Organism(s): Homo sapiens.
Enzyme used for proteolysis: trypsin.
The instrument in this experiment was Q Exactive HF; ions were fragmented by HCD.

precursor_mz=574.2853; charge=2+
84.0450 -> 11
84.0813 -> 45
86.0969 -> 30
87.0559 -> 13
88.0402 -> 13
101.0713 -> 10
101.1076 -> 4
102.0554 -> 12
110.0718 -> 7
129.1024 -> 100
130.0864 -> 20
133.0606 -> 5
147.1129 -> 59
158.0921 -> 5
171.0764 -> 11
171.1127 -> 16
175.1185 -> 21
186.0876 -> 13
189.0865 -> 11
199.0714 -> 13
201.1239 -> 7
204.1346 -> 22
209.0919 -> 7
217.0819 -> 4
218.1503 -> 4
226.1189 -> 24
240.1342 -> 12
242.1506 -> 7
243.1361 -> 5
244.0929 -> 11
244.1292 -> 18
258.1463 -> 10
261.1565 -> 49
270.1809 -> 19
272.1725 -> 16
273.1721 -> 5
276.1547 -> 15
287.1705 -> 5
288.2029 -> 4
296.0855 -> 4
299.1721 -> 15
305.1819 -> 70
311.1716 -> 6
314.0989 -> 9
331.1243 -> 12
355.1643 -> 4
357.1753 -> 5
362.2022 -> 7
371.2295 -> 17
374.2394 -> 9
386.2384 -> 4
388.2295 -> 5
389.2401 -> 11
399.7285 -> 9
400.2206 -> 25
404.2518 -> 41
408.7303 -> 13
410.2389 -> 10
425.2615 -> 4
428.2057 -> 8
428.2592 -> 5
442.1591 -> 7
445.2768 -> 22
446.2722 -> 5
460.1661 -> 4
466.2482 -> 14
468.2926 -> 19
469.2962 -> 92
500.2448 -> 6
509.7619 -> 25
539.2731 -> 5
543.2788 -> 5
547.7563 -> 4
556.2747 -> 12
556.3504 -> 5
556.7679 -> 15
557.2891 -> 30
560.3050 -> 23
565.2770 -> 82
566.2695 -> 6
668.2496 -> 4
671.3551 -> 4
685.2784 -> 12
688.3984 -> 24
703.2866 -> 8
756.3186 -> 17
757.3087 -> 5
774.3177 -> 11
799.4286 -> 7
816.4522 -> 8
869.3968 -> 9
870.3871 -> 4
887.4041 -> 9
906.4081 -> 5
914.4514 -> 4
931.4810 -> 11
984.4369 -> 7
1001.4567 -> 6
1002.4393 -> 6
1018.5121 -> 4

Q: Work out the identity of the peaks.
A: immonium E-H2O (84.0450); immonium K-NH3 (84.0813); immonium L/I (86.0969); immonium N (87.0559); immonium D (88.0402); immonium Q (101.0713); immonium K (101.1076); a1 (102.0554); y1-H2O (129.1024); y1-NH3 (130.0864); y1 (147.1129); a2 (189.0865); b2-H2O (199.0714); b2 (217.0819); int DQ (244.0929); y2-NH3 (244.1292); y2 (261.1565); int ALN (299.1721); b3-H2O (314.0989); int SDQ (331.1243); y3 (374.2394); y7-H2O 2+ (399.7285); y7-NH3 2+ (400.2206); y7 2+ (408.7303); b4-H2O (442.1591); y4 (445.2768); b4 (460.1661); y8 2+ (466.2482); y9 2+ (509.7619); y5-NH3 (543.2788); y5 (560.3050); parent-H2O 2+ (565.2770); b6-H2O (685.2784); y6 (688.3984); b6 (703.2866); b7-H2O (756.3186); b7-NH3 (757.3087); b7 (774.3177); y7-NH3 (799.4286); y7 (816.4522); b8-H2O (869.3968); b8-NH3 (870.3871); b8 (887.4041); y8-NH3 (914.4514); y8 (931.4810); b9-NH3 (984.4369); b9 (1001.4567); y9 (1018.5121)

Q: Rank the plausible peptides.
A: {"ESDQKDALNK": "99%"}

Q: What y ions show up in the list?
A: y1, y2, y3, y4, y5, y6, y7, y8 and y9.